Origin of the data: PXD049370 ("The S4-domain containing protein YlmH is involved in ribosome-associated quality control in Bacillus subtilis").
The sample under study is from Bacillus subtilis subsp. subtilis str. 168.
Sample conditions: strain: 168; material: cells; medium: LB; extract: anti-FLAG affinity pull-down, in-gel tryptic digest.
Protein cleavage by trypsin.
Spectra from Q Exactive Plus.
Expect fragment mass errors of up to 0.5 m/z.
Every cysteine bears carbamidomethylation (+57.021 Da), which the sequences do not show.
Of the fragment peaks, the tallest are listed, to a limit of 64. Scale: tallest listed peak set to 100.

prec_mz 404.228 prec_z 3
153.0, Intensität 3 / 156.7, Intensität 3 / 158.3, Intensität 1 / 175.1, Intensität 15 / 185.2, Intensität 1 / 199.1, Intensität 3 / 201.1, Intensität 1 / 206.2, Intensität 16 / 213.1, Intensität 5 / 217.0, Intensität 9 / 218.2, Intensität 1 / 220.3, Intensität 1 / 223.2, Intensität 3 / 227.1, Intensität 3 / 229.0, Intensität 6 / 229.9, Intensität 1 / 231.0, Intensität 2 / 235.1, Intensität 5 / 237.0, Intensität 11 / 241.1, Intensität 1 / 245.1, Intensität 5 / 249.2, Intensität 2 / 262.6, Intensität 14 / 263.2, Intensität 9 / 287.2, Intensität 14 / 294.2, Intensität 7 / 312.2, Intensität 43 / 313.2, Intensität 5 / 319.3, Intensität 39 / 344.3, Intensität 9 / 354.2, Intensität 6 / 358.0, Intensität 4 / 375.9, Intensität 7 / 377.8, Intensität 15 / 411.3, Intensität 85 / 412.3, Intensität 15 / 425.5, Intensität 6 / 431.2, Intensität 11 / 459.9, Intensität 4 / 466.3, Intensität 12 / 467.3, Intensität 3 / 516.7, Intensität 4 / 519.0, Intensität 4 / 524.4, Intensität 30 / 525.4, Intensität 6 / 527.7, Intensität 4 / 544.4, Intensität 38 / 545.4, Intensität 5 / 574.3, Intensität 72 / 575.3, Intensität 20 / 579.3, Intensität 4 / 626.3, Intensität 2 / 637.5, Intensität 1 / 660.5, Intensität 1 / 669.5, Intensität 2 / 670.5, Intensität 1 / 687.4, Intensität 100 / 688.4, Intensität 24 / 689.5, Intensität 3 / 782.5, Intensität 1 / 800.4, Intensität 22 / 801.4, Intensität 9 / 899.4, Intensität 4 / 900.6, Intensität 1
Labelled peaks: y1 175.1, y2 312.2, y2 2+ 156.7, y3 411.3, y3 2+ 206.2, y4 524.4, y4 2+ 262.6, y5 2+ 319.3, b1 199.1, b4 574.3, b5 687.4, b5 2+ 344.3, b6 800.4, b7 899.4, b8 2+ 519.0, y2-H2O 294.2, a3 431.2, y3 M+1 412.3, y4 M+1 525.4, b4 M+1 575.3, b5 M+1 688.4, b6 M+1 801.4, b7 M+1 900.6
Interpretation: (+42.01)-RYPDLIVHR (confidence 80%)
Observed mass: 1209.662 Da